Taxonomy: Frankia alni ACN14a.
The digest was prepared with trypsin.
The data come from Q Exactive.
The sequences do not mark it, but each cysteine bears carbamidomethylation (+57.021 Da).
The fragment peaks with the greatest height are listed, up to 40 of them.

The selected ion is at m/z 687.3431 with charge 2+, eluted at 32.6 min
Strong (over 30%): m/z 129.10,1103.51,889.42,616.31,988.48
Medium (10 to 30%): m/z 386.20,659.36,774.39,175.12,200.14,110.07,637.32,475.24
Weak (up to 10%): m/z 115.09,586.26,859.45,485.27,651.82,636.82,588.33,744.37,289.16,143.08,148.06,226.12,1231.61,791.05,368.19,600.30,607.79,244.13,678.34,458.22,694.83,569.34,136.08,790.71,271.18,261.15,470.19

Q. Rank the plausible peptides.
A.
- AAKDVDDALWNR (99%)

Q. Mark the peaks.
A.
115.09	a2+
143.08	b2+
175.12	y1+
200.14	internal AK
244.13	internal KD
271.18	b3+
289.16	y2+
368.19	b4-H2O+
386.20	b4+
458.22	y3-NH3+
475.24	y3+
485.27	b5+
588.33	y4+
600.30	b6+
607.79	y10-NH3++
616.31	y10++
651.82	y11++
659.36	y5+
678.34	precursor-H2O++
774.39	y6+
889.42	y7+
988.48	y8+
1103.51	y9+
1231.61	y10+